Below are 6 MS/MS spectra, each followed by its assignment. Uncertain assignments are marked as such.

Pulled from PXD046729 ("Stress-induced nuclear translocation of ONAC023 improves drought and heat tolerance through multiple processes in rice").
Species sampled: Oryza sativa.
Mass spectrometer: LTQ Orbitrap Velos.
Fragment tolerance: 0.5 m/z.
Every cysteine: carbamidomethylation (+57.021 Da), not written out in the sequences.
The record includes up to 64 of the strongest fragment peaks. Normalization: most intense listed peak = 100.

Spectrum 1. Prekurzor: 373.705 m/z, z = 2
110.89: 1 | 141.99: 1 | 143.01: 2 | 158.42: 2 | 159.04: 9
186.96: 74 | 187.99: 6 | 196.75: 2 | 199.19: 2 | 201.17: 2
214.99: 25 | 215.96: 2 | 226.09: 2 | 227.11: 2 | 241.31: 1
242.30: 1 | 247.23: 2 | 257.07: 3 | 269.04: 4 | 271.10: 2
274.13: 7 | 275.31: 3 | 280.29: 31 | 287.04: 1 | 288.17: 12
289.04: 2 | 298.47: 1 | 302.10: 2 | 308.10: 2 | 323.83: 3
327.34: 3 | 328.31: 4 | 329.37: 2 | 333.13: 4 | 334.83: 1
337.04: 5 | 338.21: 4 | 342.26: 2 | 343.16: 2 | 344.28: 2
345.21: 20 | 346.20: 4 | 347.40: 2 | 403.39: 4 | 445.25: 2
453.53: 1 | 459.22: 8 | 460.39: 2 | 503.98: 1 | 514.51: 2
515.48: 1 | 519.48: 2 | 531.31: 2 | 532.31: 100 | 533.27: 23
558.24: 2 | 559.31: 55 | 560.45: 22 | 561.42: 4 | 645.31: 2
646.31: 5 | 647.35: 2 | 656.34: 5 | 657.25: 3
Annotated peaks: 532.31 [y5] | 214.99 [b2] | 558.24 [b6] | 186.96 [a2] | 533.27 [y5 isotope]
Best match: TLQGTGK(ac) (prob. 0.95)

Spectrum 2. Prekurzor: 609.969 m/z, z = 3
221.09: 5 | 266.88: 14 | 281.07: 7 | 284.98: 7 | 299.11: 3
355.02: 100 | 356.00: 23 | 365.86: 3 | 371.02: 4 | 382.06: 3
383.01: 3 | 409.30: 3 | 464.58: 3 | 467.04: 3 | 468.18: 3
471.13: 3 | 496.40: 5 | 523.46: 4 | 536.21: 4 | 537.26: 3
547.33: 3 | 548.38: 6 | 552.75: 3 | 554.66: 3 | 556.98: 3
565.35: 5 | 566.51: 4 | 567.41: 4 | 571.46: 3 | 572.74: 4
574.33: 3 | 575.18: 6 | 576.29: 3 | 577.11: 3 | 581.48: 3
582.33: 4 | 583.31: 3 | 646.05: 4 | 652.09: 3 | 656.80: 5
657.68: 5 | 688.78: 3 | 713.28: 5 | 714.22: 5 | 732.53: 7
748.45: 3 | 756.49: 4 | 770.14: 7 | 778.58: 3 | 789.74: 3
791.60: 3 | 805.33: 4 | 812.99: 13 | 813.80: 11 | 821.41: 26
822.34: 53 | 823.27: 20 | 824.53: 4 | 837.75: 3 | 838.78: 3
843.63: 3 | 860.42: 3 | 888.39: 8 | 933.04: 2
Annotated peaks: none made
Best match: no reliable match

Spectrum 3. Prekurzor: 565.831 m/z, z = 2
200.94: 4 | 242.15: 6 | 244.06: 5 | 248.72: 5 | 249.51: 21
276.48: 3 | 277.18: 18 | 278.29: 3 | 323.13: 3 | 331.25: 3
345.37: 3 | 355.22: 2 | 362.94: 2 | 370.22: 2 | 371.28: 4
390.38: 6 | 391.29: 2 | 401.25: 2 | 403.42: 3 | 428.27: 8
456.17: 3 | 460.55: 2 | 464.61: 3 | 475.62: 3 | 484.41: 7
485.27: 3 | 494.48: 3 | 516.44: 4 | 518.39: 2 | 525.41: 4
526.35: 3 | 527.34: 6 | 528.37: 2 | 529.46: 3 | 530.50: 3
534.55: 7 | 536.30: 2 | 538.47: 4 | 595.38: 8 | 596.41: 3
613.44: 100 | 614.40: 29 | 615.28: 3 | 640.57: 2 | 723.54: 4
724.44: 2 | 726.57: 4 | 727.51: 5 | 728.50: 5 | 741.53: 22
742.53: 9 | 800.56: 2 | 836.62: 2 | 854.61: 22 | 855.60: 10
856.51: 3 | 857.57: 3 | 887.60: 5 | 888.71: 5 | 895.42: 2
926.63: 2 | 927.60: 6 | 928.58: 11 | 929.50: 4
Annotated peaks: 741.53 [y6] | 854.61 [y7] | 277.18 [b2] | 390.38 [b3] | 527.34 [b4] | 640.57 [b5] | 855.60 [b7] | 723.54 [y6-H2O] | 836.62 [y7-H2O] | 391.29 [b3 isotope] | 528.37 [b4 isotope] | 742.53 [y6 isotope] | 856.51 [b7 isotope]
Best match: YILHLKSSK(ac) (prob. 0.90); or YILHLK(ac)SSK (prob. 0.10)
The fragments leave the site open.

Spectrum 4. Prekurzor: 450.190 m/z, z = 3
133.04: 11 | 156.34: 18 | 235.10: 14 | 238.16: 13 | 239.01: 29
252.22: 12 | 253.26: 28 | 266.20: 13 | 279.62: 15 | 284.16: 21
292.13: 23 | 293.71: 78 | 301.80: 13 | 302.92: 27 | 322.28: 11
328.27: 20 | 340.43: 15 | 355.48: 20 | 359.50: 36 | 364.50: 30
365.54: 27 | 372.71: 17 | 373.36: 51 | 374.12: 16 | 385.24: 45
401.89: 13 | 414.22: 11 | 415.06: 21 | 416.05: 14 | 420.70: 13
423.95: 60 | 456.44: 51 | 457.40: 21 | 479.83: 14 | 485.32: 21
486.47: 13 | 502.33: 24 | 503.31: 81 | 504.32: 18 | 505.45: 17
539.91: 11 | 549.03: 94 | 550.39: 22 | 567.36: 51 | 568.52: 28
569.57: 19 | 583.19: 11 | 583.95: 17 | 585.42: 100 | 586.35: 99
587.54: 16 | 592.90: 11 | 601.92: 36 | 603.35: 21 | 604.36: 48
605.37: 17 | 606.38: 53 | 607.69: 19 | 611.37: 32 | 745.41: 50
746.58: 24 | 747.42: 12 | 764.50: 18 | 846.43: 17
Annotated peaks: 373.36 [y3] | 603.35 [y5] | 583.95 [y9++] | 585.42 [b4] | 745.41 [b5] | 567.36 [b4-H2O] | 746.58 [b5 isotope]
Best match: T(ph)DCKCVMVVR picked at isotope +1 (prob. 0.95)

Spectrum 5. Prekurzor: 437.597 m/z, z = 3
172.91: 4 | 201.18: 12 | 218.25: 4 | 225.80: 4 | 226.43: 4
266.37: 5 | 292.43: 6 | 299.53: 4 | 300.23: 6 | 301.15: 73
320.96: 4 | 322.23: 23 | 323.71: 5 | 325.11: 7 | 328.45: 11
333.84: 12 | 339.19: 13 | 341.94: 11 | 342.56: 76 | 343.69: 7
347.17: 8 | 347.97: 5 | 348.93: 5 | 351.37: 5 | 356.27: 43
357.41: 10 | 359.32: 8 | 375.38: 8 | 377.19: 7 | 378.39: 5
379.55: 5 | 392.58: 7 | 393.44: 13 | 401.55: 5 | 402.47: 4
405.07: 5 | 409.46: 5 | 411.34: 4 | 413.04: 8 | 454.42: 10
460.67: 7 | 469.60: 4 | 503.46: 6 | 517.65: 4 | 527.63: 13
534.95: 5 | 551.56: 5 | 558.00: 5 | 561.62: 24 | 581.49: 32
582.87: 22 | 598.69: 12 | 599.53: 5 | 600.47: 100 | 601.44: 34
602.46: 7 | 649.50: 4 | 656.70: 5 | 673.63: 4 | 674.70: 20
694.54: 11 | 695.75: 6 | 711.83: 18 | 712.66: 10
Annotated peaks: 527.63 [b3] | 454.42 [b7++] | 356.27 [y6++ or b5++] | 598.69 [y5 or b4] | 711.83 [y6 or b5]
Best match: (ac)-WKK(ac)AIPVNVK(ac) picked at isotope +2 (prob. 0.40); or (ac)-WK(ac)KAIPVNVK(ac) picked at isotope +2 (prob. 0.25); or WK(ac)K(ac)AIPVN(deam)VK(ac) picked at isotope +1 (prob. 0.10); or WK(ac)K(ac)AIPVNVK(ac) picked at isotope +2 (prob. 0.05)

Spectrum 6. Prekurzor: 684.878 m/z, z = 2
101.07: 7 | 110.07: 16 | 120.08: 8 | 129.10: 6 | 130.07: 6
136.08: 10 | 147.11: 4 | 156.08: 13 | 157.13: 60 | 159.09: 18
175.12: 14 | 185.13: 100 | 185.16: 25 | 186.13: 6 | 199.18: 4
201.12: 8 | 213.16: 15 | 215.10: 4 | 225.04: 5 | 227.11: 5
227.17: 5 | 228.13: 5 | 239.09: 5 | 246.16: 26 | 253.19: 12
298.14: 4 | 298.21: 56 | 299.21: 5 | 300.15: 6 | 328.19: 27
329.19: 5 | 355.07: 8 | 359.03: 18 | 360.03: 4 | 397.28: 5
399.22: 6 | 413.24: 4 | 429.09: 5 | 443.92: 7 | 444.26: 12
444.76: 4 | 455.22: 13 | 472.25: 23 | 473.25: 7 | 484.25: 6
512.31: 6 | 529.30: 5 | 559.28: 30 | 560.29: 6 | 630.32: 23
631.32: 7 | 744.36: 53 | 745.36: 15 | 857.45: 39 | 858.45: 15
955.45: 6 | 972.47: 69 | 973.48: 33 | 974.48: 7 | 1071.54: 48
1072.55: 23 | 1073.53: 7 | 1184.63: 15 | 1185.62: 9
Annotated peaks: 175.12 [y1] | 246.16 [y2] | 359.03 [y3] | 472.25 [y4] | 559.28 [y5] | 745.36 [y7] | 858.45 [y8] | 972.47 [y9] | 157.13 [y1-H2O] | 228.13 [y2-H2O] | 455.22 [y4-NH3] | 955.45 [y9-NH3] | 120.08 [imm F] | 360.03 [y3 isotope] | 473.25 [y4 isotope] | 973.48 [y9 isotope]
Best match: TM(ox)FNLVSSLLAR picked at isotope +1 (prob. 0.98)